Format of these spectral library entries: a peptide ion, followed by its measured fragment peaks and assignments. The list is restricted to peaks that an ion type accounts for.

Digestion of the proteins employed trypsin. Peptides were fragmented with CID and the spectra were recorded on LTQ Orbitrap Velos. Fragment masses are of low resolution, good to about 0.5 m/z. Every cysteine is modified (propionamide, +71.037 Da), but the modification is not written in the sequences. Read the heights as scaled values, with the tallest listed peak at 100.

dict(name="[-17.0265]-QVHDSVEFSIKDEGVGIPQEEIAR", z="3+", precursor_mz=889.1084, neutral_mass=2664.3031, peak_list=[
    (550.2,4,"b5+"),
    (617.3,3,"y5+"),
    (631.4,8,"b6-H2O+"),
    (745.5,3,"y6+"),
    (749.5,7,"b13++"),
    (771.1,8,"y14++"),
    (778.2,23,"b7+"),
    (779.4,6,"b7+ isotope"),
    (842.4,100,"y7+"),
    (843.4,33,"y7+ isotope"),
    (912.5,11,"b17++"),
    (925.4,16,"b8+"),
    (926.5,7,"b8+ isotope"),
    (955.5,4,"y8+"),
    (956.5,3,"y8+ isotope"),
    (1009.3,10,"y18++"),
    (1012.5,36,"y9+"),
    (1013.5,18,"y9+ isotope"),
    (1102.3,9,"y20++"),
    (1107.5,22,"b10-H2O+"),
    (1111.6,3,"y10+"),
    (1125.6,3,"b10+"),
    (1159.8,15,"y21++"),
    (1168.6,7,"y11+"),
    (1169.6,4,"y11+ isotope"),
    (1253.7,3,"b11+"),
    (1297.7,3,"y12+"),
    (1412.8,4,"y13+"),
    (1823.9,4,"b17+"),
    (1825.0,2,"b17+ isotope")
])
Match confidence: 0.99